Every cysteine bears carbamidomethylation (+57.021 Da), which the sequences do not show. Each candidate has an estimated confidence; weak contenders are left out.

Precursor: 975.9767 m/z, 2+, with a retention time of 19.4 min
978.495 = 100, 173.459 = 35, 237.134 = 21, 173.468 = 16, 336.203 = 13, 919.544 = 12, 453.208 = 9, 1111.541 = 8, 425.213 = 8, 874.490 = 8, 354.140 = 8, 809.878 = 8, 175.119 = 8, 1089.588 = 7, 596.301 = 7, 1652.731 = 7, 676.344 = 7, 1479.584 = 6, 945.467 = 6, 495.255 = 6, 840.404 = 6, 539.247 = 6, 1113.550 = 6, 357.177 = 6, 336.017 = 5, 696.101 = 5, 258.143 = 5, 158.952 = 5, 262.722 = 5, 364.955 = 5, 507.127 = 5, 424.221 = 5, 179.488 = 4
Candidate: VHVHTEHPGDVFTYGQK 0.90
Chemical formula: C88H127N25O26
Calculated monoisotopic mass: 1949.9384 Da
Explained intensity: 18%
Bond coverage: 5 of 16
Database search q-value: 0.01
Ion assignments: 237.134 (b2), 336.203 (b3), 1111.541 (y10), 596.301 (y5), 495.255 (y4), 840.404 (b7), 258.143 (y2-NH3)

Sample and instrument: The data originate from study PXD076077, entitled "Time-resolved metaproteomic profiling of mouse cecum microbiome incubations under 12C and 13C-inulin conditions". Digestion enzyme: trypsin. Spectra from Orbitrap Fusion, fragmentation method HCD.